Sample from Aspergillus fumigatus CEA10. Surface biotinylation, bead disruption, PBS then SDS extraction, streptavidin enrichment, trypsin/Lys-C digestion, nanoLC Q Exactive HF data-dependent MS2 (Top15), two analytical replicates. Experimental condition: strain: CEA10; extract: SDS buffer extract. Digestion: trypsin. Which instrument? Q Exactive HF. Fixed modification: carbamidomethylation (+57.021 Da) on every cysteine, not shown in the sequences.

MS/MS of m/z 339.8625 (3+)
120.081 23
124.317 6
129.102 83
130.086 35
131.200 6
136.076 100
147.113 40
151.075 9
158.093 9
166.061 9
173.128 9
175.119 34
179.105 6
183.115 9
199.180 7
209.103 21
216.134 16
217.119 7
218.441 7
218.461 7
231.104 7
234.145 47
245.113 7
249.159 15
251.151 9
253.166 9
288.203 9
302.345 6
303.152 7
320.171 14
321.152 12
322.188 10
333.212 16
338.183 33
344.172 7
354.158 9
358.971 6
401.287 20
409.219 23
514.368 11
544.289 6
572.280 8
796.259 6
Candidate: SLHAYLVSK 0.99
PTMs: none
Chemical formula: C47H76N12O13
Calculated monoisotopic mass: 1016.5655 Da
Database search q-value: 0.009
Species: Aspergillus fumigatus
Neutral mass: 1016.566 Da
Residues whose order the peaks leave open: S1-H3
What each peak is: y1 147.113, y2 234.145, y3 333.212, b3 338.183, b4 409.219, b5 572.280, y1-H2O 129.102, y1-NH3 130.086, y2-H2O 216.134, y2-NH3 217.119, b2-H2O 183.115, b3-H2O 320.171, a2 173.128, a5 544.289, int(HA) 209.103, int(LH) 251.151, int(LHA) 322.188, imm. Y 136.076